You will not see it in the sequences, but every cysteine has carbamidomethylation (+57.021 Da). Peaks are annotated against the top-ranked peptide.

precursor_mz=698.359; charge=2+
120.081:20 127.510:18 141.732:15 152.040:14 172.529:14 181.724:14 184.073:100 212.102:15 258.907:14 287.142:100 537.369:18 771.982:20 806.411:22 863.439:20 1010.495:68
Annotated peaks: 806.411 [y7]; 863.439 [y8 +G]; 1010.495 [y9 +F]; 287.142 [b2 +[+42.0106]-ML]; 212.102 [internal PN]; 120.081 [immonium F]
Proposed peptide: [+42.0106]-MLVFGPNSSFVR
Confidence: 90%
Modifications: acetylation on the N-terminus; Share of listed intensity explained: 52%; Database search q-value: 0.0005; Source protein: Zinc finger protein MSN4 (MSN4, P33749); Location: 1-12; Species: Saccharomyces cerevisiae; Measured neutral mass: 1394.703 Da

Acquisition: Sample from Saccharomyces cerevisiae. Benchmark study testing how statistical analysis affects the detection of differentially abundant proteins in label-free LC-MS/MS. Four samples with a constant yeast tryptic digest background were spiked with six proteins at different known amounts, and each sample was analysed in three acquisitions. This project holds the OpenMS analysis exported to mzTab. Sample conditions: strain: S288c (ATCC 204508); material: tryptic digest of whole cells with spiked-in protein digests; spike-in mixture: sample 1. The protease used was trypsin. Spectra from Q Exactive, fragmentation method HCD.